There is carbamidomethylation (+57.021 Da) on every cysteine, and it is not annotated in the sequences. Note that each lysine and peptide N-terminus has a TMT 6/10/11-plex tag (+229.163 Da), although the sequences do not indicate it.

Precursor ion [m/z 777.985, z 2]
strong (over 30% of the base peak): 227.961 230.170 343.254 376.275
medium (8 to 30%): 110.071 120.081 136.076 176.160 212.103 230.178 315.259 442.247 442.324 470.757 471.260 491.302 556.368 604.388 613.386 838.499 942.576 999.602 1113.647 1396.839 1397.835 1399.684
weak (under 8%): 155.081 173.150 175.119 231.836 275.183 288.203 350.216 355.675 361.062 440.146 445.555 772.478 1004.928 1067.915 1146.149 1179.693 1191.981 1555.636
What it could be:
  IVNGPQILDK (confidence 99%)
Elemental formula: C65[13C]8H125N15[15N]2O19
Calculated mass: 1553.9547 Da
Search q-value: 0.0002
Assignments: y1+ 376.275 | y2+ 491.302 | y3+ 604.388 | y6+ 942.576 | y7+ 999.602 | y8+ 1113.647 | b1+ 343.254 | b2+ 442.324 | b3+ 556.368 | b4+ 613.386 | b6+ 838.499 | b9+ 1179.693 | a1+ 315.259 | cleaved tag 230.170

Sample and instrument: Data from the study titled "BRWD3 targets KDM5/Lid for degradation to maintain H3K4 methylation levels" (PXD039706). Species sampled: Drosophila melanogaster. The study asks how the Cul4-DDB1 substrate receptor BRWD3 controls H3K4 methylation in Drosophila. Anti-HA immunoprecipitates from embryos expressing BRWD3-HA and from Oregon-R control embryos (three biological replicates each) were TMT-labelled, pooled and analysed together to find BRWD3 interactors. Conditions of this sample: material: embryos; time: 18-24 h after egg laying; extract: anti-HA immunoprecipitation; mixed conditions: BRWD3-HA IP and Oregon-R control IP, 3 replicates each. Digestion: trypsin. Mass spectrometer Orbitrap Fusion, fragmentation HCD.